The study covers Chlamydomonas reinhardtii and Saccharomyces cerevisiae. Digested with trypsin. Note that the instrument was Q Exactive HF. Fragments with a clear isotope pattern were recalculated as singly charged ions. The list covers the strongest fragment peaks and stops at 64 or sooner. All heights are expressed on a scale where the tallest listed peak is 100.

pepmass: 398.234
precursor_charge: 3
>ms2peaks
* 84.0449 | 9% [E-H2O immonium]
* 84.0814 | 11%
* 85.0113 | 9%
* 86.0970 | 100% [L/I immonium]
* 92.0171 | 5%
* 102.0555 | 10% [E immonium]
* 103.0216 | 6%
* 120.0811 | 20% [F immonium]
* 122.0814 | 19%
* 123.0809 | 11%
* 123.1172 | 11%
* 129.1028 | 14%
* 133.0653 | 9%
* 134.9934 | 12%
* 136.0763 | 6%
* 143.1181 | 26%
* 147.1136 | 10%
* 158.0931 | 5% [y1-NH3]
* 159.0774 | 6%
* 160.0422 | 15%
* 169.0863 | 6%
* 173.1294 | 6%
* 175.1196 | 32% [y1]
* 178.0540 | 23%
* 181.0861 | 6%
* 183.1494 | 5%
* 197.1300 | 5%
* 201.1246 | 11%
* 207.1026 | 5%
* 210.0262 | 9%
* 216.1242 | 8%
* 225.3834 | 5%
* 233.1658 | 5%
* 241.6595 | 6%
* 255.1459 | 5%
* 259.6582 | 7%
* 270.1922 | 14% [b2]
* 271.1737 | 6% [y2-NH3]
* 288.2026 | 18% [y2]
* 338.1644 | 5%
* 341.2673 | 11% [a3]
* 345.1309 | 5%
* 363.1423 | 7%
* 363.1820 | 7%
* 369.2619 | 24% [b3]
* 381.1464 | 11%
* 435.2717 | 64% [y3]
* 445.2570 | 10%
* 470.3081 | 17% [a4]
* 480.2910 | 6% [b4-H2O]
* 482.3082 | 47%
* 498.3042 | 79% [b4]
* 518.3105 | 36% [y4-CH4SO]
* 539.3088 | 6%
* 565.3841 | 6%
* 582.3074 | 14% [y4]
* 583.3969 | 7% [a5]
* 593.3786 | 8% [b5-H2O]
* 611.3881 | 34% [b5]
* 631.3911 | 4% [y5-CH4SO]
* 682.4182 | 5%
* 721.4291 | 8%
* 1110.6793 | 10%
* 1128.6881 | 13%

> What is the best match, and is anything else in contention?
RLVELM[Oxidation]FIR [99%]

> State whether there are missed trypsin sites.
1 altogether: after R1.

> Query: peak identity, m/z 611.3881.
The peak at m/z 611.3881 is assigned to b5, which represents the first 5 residues (RLVEL), charge 1+.